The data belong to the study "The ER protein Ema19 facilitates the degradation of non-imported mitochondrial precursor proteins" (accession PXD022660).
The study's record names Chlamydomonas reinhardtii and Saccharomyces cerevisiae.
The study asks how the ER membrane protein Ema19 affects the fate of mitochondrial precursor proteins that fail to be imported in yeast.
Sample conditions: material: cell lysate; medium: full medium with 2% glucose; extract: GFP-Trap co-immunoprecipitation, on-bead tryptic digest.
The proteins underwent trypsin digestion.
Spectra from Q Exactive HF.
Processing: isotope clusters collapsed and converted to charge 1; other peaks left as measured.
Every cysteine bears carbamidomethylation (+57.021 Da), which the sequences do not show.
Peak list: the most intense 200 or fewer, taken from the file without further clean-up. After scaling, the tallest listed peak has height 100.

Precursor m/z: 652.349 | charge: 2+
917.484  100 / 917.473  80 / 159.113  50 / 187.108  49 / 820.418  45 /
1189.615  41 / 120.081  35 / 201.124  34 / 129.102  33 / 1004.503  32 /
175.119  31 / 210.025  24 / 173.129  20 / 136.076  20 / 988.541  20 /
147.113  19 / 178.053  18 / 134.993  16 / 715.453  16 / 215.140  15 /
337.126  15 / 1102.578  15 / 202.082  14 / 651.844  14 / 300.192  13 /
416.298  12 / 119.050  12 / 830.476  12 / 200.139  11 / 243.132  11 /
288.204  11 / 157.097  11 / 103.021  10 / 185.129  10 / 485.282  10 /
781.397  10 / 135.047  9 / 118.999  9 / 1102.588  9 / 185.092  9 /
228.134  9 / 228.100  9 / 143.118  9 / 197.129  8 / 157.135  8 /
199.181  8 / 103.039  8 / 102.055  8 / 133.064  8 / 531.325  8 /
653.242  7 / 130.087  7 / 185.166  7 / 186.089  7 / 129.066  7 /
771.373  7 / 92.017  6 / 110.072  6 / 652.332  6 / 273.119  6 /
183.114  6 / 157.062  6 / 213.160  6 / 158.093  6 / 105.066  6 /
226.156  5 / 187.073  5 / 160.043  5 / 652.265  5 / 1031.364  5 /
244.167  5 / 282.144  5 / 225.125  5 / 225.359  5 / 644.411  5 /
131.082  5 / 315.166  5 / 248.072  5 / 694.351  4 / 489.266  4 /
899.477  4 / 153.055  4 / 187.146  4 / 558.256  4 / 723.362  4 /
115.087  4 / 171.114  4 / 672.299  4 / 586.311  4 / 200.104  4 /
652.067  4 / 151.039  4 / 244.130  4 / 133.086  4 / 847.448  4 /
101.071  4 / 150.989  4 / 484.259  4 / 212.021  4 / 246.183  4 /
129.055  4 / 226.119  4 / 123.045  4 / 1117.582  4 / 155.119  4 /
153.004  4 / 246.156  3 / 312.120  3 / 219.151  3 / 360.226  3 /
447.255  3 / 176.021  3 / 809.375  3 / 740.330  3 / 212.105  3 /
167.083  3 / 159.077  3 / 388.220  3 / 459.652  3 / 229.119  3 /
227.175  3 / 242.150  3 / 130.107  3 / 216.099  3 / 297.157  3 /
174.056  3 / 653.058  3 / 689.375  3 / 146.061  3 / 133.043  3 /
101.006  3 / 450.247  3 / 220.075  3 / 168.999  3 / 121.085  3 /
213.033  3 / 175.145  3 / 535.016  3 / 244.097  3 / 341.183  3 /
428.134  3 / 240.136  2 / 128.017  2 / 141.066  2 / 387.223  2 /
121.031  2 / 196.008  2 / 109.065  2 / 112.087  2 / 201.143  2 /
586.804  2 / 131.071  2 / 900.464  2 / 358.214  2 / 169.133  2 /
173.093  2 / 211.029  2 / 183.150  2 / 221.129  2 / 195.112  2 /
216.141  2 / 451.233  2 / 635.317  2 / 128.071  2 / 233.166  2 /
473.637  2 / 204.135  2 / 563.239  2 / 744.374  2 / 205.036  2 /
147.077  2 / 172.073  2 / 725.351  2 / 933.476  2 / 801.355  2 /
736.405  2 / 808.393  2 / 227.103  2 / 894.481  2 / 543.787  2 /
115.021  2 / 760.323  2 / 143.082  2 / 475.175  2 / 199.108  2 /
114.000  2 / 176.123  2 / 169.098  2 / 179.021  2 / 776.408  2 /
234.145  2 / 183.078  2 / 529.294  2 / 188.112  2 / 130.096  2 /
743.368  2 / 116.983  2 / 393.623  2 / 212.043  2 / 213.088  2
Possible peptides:
- SVISPPSFENVK (99%)
Formula: C59H94N14O19 | Share of listed intensity explained: 28% | Cleavages seen: 9 of 11 | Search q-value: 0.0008 | Protein's organism: Saccharomyces cerevisiae | Observed mass: 1302.683 Da | Order not shown by the fragments: S1-V2, S7-F8
Fragment assignments:
917.47,y8+
159.11,a2+
187.11,b2+
820.42,y7+
120.08,immonium F
129.10,y1-H2O+
1004.50,y9+
147.11,y1+
300.19,b3+
102.06,immonium E
130.09,y1-NH3+
282.14,int. SPP
489.27,y4+
558.26,int. PPSFE
723.36,y6+
672.30,int. PPSFEN
246.18,y2+
1117.58,y10+
360.23,y3+
130.11,y1-H2O+ 13C
121.09,immonium F 13C
387.22,b4+
169.10,b2-H2O+
188.11,b2+ 13C